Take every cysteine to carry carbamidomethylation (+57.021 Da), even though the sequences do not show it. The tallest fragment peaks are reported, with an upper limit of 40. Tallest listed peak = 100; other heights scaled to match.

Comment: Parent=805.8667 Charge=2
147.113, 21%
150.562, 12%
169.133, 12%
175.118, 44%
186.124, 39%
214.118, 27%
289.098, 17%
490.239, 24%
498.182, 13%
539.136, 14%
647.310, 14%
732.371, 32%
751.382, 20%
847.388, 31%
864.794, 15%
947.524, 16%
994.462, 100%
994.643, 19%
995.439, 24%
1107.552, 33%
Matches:
1) NTCQIFDIEWER: 0.99
Mods: only the fixed ones | Chemical formula: C70H103N19O23S | Monoisotopic mass: 1609.7195 Da | Precursor error: -0.4 ppm | Backbone bonds with an ion: 6 of 11 | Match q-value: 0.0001 | Protein: Protein mel-28 (mel-28, Q18508) | Location: 43-54
Peak annotations:
mz,ion
175.118,y1
490.239,y3
732.371,y5
847.388,y6
994.462,y7
1107.552,y8
289.098,int. CQ

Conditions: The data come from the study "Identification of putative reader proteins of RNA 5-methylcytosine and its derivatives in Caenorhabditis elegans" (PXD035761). Biological source: Caenorhabditis elegans. RNA pulldown study to find proteins that read 5-methylcytosine (m5C) and its oxidised derivatives (hm5C, hm5Cm, f5C) in C. elegans. Biotinylated RNA baits carrying modified cytosines in single-strand, double-strand and loop contexts were incubated with whole-worm lysates from gravid adults, with beads-only and unmodified-C baits as controls, in biological triplicate. Whole-worm lysate pulldown with biotinylated modified RNA baits; TCEP reduction, iodoacetamide alkylation, Lys-C/trypsin digestion, C18 desalting; nano RP-LC (50 cm EASY-Spray C18, 4 h gradient) on Q Exactive, DDA top-15 HCD; MaxQuant, iBAQ. Recorded for this sample: material: whole worm lysate, RNA bait pulldown; time: gravid adult; medium: NGM plates with E. coli HB101. Digested with trypsin. Analysis was carried out on Q Exactive. Charge deconvolution was applied to those fragments whose charge was readable.